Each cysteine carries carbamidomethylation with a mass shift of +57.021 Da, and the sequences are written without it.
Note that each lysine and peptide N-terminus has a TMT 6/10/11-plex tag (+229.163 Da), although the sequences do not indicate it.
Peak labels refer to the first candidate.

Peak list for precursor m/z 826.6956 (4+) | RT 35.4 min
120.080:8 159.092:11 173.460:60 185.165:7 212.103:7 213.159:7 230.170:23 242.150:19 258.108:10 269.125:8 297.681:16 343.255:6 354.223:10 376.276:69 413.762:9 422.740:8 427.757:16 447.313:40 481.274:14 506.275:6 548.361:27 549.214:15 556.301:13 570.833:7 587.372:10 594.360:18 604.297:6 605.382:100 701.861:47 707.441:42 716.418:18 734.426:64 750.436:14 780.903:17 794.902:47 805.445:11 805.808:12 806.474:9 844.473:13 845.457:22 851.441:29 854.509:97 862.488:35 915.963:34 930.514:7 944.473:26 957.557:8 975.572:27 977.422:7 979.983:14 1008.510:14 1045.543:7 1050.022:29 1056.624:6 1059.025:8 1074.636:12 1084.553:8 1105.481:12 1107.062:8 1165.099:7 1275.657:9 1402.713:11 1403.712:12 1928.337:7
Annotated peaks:
m/z 605.382: y4
m/z 854.509: b6
m/z 376.276: y1
m/z 734.426: y5
m/z 701.861: b10^2+
m/z 794.902: b11^2+
m/z 707.441: b5
m/z 447.313: y2
m/z 862.488: y6
m/z 915.963: b13^2+
m/z 1050.022: b17-H2O^2+
m/z 851.441: b12^2+
m/z 548.361: y3
m/z 975.572: y7
m/z 944.473: b14^2+
m/z 230.170: cleaved tag
m/z 845.457: y6-NH3
m/z 242.150: int LQ
m/z 716.418: y5-H2O
m/z 594.360: b4
m/z 297.681: b4^2+
m/z 427.757: b6^2+
m/z 549.214: int PCYQ
m/z 1008.510: b16^2+
m/z 481.274: b3
m/z 844.473: y6-H2O
m/z 556.301: b8^2+
m/z 1074.636: y8
m/z 1403.712: b10 isotope
m/z 159.092: Imm-W
m/z 1402.713: b10
m/z 587.372: y4-H2O
m/z 354.223: b5^2+
m/z 258.108: int QE
m/z 422.740: y6-H2O^2+
m/z 1107.062: b18-NH3^2+
m/z 120.080: Imm-F
m/z 1059.025: b17^2+
m/z 957.557: y7-H2O
m/z 213.159: int LV
m/z 185.165: int LV-CO
m/z 1165.099: b19^2+
m/z 1056.624: y8-H2O
Call: GGHLLFPCYQWLEGAGTLVLQEGTAK
Posterior probability: 99%
Not ruled out: -
Modified residues: only the fixed ones | Monoisotopic mass: 3302.7527 Da | Precursor mass error: +0.2 ppm | Intensity explained: 81% | Bond coverage: 20 of 25 | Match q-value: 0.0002 | Protein's organism: Homo sapiens | Order not shown by the fragments: G1-H3, P7-C8, Y9-Q10, A15-G16

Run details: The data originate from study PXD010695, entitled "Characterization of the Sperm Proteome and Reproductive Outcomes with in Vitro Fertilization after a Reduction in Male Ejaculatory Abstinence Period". This sample is of Homo sapiens origin. Sample details: material: sperm from semen; clinical group: normal. The protease used was trypsin. The spectra come from Orbitrap Fusion, and fragmentation was by HCD.